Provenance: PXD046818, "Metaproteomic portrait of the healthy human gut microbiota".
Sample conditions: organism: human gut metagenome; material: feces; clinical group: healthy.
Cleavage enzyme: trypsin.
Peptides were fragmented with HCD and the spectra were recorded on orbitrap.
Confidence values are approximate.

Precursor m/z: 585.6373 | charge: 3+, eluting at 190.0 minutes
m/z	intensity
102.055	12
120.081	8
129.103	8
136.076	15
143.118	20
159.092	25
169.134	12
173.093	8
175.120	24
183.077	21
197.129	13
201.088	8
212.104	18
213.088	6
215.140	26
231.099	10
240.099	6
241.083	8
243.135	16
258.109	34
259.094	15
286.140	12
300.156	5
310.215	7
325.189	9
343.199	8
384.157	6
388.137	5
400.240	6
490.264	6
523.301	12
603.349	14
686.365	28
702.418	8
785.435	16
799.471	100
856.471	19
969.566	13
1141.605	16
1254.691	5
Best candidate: IEEELGDLAVYGYKR
Confidence in the match: almost certain, 99%
Modified residues: none | Chemical formula: C79H123N19O26 | Theoretical neutral mass: 1753.8887 Da | Share of listed intensity explained: 36% | Backbone bonds with an ion: 8 of 14 | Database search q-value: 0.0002
Ions assigned: [(102.055, "immonium E"), (136.076, "immonium Y"), (175.120, "y1"), (215.140, "a2"), (243.135, "b2"), (286.140, "int. LGD"), (300.156, "int. ELG"), (384.157, "int. YGY"), (388.137, "int. EEE"), (523.301, "y4"), (686.365, "y5"), (785.435, "y6"), (856.471, "y7"), (1141.605, "y10"), (1254.691, "y11")]